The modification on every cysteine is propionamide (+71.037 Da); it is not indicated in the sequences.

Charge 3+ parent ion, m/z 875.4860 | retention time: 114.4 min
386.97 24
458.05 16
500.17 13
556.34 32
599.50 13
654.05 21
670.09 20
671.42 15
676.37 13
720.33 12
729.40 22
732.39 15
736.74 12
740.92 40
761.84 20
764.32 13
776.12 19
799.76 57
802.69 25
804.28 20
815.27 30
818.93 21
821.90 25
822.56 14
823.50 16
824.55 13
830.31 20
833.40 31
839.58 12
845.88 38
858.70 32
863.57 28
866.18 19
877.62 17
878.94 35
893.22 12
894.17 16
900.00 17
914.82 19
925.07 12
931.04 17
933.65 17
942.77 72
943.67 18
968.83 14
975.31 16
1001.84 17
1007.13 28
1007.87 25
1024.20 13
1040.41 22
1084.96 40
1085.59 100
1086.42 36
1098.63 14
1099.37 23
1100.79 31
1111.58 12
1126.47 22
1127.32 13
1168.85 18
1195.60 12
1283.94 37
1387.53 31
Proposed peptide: LDAEAIKGWLAN[Deamidated]GAKPTDTVQALLK
Chance of being right: 60%
Other possibilities: none of these [40%]
Precursor neutral mass: 2623.436 Da
Matched peaks: 1085.59 -> y_10; 942.77 -> y_18²⁺; 799.76 -> y_23³⁺; 1086.42 -> y_10 isotope; 386.97 -> y_7²⁺; 1126.47 -> b_22²⁺; 729.40 -> y_14²⁺; 818.93 -> b_16²⁺; 671.42 -> y_6 or y_13²⁺; 1098.63 -> y_21²⁺; 764.32 -> y_15²⁺; 500.17 -> b_5; 1195.60 -> y_11-H2O

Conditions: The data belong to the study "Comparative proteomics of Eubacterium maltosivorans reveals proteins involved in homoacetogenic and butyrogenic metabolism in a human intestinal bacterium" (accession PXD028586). Source species: Eubacterium maltosivorans. Sample details: material: cells; time: late exponential phase. The protease here was trypsin. Acquisition: CID on LTQ Orbitrap. Expect fragment mass errors of up to 0.5 m/z.